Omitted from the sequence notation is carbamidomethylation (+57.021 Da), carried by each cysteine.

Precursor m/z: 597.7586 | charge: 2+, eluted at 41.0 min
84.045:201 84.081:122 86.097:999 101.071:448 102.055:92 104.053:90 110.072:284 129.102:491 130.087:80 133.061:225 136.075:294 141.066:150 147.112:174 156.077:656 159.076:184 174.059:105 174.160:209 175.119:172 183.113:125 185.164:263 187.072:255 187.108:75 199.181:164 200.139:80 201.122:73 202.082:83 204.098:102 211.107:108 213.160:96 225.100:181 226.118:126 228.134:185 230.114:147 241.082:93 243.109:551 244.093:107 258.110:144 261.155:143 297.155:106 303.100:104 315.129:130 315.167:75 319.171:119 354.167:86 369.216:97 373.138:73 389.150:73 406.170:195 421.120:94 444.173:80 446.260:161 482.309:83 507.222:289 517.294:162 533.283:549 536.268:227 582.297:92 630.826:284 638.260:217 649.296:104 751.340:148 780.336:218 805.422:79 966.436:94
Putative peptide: ADQELMTYSH
Certainty: secure
Mods: none
Formula: C50H75N13O19S
Theoretical neutral mass: 1193.5023 Da
Share of listed intensity explained: 45%
Bond coverage: 8 of 9
Precursor neutral mass: 1193.503 Da
Termini: one end was not made by the enzyme
Residues the ladder does not order: A1-D2
Ion assignments:
- 84.045: imm. E-H2O
- 86.097: imm. L/I
- 101.071: imm. Q
- 102.055: imm. E
- 104.053: imm. M
- 110.072: imm. H
- 136.075: imm. Y
- 156.077: y1+
- 159.076: a2+
- 187.072: b2+
- 225.100: y2-H2O+
- 243.109: y2+
- 315.129: b3+
- 373.138: internal DQE
- 406.170: y3+
- 444.173: b4+
- 507.222: y4+
- 638.260: y5+
- 751.340: y6+

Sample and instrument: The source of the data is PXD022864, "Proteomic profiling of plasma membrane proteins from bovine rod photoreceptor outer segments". Species in the dataset: Bos taurus and Mus musculus. Conditions of this sample: material: retina serial section; section number: 2. Proteolysis was carried out with trypsin. The mass spectrometer used was Q Exactive HF, with HCD as the fragmentation method.